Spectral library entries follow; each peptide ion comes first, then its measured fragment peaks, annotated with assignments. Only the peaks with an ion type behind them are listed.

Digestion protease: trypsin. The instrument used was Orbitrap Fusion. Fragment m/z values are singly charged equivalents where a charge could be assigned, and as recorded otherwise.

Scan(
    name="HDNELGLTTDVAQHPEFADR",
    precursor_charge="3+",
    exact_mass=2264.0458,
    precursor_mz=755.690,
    data=[(101.07,8,"Imm-Q"),(110.07,100,"Imm-H"),(120.08,3,"Imm-F"),(175.12,27,"y1"),(253.09,25,"b2"),(361.18,3,"y3"),(436.21,5,"y7++"),(491.73,3,"y8-NH3++"),(496.18,7,"b4"),(508.25,5,"y4"),(585.28,5,"y10++"),(609.27,3,"b5"),(693.33,3,"y12++"),(734.35,84,"y6"),(779.36,16,"b7"),(871.41,24,"y7"),(999.46,6,"y8"),(1070.49,15,"y9"),(1096.47,10,"b10"),(1266.61,5,"b12"),(1394.67,4,"b13")]
)
Reliability: 99%